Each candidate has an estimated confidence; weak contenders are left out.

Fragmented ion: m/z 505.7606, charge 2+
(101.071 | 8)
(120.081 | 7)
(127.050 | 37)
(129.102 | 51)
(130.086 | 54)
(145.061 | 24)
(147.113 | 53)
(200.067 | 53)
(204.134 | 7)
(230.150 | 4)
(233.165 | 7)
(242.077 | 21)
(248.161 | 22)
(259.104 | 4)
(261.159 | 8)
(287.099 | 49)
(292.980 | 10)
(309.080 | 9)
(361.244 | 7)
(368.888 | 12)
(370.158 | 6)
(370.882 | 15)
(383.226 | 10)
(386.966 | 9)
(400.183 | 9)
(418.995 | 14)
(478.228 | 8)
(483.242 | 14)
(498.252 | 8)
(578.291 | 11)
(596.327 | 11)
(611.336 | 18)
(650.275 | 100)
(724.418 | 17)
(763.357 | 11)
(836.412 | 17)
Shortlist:
1. [+57.0215]-DNLYSLTK (moderate)
Fragment annotation:
(101.071 | 8) <?>
(120.081 | 7) <?>
(127.050 | 37) <?>
(129.102 | 51) <y1-H2O>
(130.086 | 54) <y1-NH3>
(145.061 | 24) <a1>
(147.113 | 53) <y1>
(200.067 | 53) <?>
(204.134 | 7) <?>
(230.150 | 4) <y2-H2O>
(233.165 | 7) <?>
(242.077 | 21) <?>
(248.161 | 22) <y2>
(259.104 | 4) <a2>
(261.159 | 8) <?>
(287.099 | 49) <b2>
(292.980 | 10) <?>
(309.080 | 9) <?>
(361.244 | 7) <y3>
(368.888 | 12) <?>
(370.158 | 6) <?>
(370.882 | 15) <?>
(383.226 | 10) <?>
(386.966 | 9) <?>
(400.183 | 9) <b3>
(418.995 | 14) <?>
(478.228 | 8) <int NLYS>
(483.242 | 14) <?>
(498.252 | 8) <?>
(578.291 | 11) <?>
(596.327 | 11) <?>
(611.336 | 18) <y5>
(650.275 | 100) <b5>
(724.418 | 17) <y6>
(763.357 | 11) <b6>
(836.412 | 17) <?>

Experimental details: Digest: trypsin.